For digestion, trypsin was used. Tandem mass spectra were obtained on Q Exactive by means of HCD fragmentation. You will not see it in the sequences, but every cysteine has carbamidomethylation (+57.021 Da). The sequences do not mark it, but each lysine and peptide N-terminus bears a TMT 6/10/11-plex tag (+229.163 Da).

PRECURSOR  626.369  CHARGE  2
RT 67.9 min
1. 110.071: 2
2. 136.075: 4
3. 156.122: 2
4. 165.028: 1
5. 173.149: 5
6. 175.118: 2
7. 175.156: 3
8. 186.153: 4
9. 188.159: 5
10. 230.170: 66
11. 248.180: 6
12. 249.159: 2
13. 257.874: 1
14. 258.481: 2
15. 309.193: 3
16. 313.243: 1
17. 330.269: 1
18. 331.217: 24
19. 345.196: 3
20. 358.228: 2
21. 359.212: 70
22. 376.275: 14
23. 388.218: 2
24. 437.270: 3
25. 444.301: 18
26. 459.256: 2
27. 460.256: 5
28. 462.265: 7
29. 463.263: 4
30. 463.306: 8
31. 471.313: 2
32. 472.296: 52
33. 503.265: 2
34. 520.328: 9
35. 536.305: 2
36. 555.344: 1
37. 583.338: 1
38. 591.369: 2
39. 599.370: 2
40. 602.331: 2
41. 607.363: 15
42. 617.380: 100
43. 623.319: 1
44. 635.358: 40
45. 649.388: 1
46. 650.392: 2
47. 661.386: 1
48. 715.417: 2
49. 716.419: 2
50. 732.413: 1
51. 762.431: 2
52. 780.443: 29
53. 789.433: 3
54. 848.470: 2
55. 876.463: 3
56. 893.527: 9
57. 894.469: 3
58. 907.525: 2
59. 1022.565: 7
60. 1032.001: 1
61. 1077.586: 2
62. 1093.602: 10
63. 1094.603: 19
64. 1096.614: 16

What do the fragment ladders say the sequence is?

A neutral mass of 1250.723 Da follows from the precursor at m/z 626.369 with charge 2+.

The y-ion series, read from the C-terminus, with a start of 19.018 (water plus a proton):
y1 376.275: +357.257 = K(+229.16)
y2 463.306: +87.031 = S
y3 520.328: +57.022 = G
y4 617.380: +97.052 = P
y5 780.443: +163.063 = Y
y6 893.527: +113.084 = L/I
What is left from the last y ion to MH+: 358.20 = E with the terminal +229.16

Reading from the N-terminal end, the b series starts at a proton (1.007):
b1 359.212: +358.205 = E with the terminal +229.16
b2 472.296: +113.084 = L/I
b3 635.358: +163.062 = Y
b4 732.413: +97.055 = P
b5 789.433: +57.020 = G
b6 876.463: +87.030 = S
Last b ion to MH+ minus water: 357.26 = K(+229.16)

The assignment is EIYPGSK, and calculation gives its mass as 1250.728 Da. The mass differences alone cannot distinguish L from I.

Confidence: 0.99
Matched peaks: 136.08 is imm(Y), 230.17 is cleaved tag, 309.19 is y4^2+, 331.22 is a1, 359.21 is b1, 376.28 is y1, 444.30 is a2, 463.31 is y2, 472.30 is b2, 520.33 is y3, 599.37 is y4-H2O, 607.36 is a3, 617.38 is y4, 635.36 is b3, 732.41 is b4, 762.43 is y5-H2O, 780.44 is y5, 789.43 is b5, 848.47 is a6, 876.46 is b6, 893.53 is y6
Likely co-fragmented peptide: DGTVLCK (2+), giving 503.27 is b3, 536.31 is y2, 602.33 is b4, 649.39 is y3, 715.42 is b5